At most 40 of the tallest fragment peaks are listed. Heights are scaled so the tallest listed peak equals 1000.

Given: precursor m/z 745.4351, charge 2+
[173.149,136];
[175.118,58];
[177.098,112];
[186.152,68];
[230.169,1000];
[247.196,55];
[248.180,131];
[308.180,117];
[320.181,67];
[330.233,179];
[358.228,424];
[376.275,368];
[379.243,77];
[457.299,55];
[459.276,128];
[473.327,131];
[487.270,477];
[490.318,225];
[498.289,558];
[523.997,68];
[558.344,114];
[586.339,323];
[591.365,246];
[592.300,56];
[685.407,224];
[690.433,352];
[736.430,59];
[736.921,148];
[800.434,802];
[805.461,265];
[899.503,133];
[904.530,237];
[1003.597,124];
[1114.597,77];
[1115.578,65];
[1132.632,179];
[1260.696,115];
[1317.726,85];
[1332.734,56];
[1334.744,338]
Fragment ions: 230.169 = tag ion, 330.233 = a_1, 358.228 = b_1, 376.275 = y_1, 459.276 = a_2, 487.270 = b_2, 490.318 = y_2, 558.344 = a_3, 586.339 = b_3, 591.365 = y_3, 685.407 = b_4, 690.433 = y_4, 736.430 = precursor-H2O++, 736.921 = precursor-NH3++, 800.434 = b_5, 805.461 = y_5, 899.503 = b_6, 904.530 = y_6, 1003.597 = y_7, 1114.597 = b_8, 1132.632 = y_8
Interpretation: (tmt)-QEVVDVTNK(tmt)
Posterior probability: 0.99
Chemical formula: C59[13C]8H114N14[15N]2O21; Theoretical neutral mass: 1488.8554 Da; Explained intensity: 72%; Backbone bonds with an ion: 8 of 8; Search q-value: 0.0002; Protein match: Golgin A4 (GOLGA4, A0A8P0PQR9); Neutral mass: 1488.856 Da; Residues whose order the peaks leave open: none

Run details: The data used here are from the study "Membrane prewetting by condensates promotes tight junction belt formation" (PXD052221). The biological source of the sample is Canis lupus familiaris. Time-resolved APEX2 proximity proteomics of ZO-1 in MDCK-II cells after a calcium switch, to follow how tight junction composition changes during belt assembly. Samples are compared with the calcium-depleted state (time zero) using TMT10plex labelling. Sample conditions: strain: MDCK-II. Proteins were cut into peptides with trypsin. These spectra were measured on Orbitrap Fusion Lumos.